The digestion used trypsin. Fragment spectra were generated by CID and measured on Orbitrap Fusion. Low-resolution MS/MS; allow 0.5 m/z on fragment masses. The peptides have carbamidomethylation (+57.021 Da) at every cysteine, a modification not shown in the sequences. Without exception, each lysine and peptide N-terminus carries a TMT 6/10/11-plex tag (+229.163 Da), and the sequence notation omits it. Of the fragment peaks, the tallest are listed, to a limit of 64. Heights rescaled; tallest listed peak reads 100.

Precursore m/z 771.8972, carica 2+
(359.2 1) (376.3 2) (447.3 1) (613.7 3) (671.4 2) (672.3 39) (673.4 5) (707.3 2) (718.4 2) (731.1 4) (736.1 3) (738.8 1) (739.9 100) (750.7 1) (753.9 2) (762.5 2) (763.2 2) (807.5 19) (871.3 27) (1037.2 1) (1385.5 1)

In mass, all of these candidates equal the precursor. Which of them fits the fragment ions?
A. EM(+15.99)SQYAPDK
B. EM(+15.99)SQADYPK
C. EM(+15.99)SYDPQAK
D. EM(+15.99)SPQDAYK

C, peptide EM(+15.99)SYDPQAK. Per candidate, the matched b and y ions number 3 for A, 3 for B, 6 for C and 3 for D.

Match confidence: almost certain, 99%
Peak assignments: y1 at 376.3 | y2 at 447.3 | y4 at 672.3 | y4 13C at 673.4 | b5 at 871.3